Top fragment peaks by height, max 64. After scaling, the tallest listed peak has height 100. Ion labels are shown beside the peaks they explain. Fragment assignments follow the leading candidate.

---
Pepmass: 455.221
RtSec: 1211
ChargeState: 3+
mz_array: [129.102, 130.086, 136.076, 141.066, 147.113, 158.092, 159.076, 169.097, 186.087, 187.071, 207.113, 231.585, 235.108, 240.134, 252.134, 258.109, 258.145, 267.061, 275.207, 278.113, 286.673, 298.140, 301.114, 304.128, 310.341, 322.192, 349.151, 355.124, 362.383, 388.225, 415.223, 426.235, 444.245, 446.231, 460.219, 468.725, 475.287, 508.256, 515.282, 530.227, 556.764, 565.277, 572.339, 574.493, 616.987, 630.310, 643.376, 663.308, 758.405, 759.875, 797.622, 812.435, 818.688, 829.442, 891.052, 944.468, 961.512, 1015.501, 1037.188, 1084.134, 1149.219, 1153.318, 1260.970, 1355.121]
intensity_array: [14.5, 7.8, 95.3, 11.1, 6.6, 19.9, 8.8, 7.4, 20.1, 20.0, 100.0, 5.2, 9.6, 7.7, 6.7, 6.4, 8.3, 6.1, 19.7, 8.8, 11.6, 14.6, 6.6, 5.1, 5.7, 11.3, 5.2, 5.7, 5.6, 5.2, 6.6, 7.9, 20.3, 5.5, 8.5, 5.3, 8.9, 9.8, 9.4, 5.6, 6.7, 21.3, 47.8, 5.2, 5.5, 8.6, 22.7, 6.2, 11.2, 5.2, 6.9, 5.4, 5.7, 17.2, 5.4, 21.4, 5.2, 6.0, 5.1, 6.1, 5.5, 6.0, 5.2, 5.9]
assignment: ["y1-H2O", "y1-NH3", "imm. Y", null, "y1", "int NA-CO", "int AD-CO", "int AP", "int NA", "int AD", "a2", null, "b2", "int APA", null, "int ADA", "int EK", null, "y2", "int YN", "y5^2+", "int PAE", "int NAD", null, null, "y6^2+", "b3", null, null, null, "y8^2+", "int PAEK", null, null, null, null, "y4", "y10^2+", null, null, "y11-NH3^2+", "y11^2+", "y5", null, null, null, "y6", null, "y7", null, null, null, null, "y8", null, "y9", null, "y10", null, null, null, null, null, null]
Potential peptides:
- AYNADADAPAEKK (very strong)
PTMs: none | Chemical formula: C58H90N16O22 | Monoisotopic mass: 1362.6416 Da | Explained intensity: 75% | Species: Chlamydomonas reinhardtii | Residues whose order the peaks leave open: A1-Y2, A10-E11

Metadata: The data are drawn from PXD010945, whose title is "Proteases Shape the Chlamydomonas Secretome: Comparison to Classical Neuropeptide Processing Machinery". The sample was prepared from Chlamydomonas reinhardtii. Experimental condition: material: soluble secretome of mating gametes; extract: SDS-PAGE gel slice, tryptic digest. The protein sample was treated with trypsin for digestion. The mass spectrometer was Orbitrap Fusion.